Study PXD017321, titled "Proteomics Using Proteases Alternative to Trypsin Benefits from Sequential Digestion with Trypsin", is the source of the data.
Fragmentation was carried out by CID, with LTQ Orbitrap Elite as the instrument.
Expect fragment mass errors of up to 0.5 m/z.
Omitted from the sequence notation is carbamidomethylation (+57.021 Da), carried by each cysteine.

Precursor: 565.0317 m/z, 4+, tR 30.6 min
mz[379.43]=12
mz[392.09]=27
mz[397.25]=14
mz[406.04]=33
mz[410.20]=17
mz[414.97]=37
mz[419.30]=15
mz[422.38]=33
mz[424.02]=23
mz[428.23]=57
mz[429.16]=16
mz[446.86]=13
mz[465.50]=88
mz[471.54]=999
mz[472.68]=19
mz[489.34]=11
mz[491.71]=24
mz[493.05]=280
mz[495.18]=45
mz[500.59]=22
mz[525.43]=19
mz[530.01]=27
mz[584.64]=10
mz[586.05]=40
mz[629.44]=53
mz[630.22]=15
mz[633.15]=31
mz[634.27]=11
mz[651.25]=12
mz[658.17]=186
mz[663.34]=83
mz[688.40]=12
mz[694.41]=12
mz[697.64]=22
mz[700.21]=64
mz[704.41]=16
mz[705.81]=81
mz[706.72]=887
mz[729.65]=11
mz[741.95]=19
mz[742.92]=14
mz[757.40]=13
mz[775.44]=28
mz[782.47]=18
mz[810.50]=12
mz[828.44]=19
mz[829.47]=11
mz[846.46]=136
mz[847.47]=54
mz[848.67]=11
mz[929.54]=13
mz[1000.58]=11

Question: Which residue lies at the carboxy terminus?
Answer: Residue: glutamate (E).

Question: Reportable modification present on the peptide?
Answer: None.

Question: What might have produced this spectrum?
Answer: AAQSKDSSAPGSGEPRPKTEKE
Estimated confidence: near certain

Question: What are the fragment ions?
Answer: 493.05 = y8++ | 629.44 = y11++ | 658.17 = y12++ | 706.72 = y13++ | 471.54 = y13+++ | 495.18 = y14+++ | 663.34 = y19+++ | 705.81 = y20+++ | 775.44 = b8 | 846.46 = b9 | 465.50 = y13-H2O+++ | 491.71 = b11-H2O++ | 847.47 = b9 isotope

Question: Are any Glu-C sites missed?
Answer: 1, on the C-terminal side of E20.

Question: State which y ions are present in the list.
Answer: y8, y11, y12, y13, y14, y19 and y20.

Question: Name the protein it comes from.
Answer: Valine--tRNA ligase (vas2, O75005), residues 8 to 29.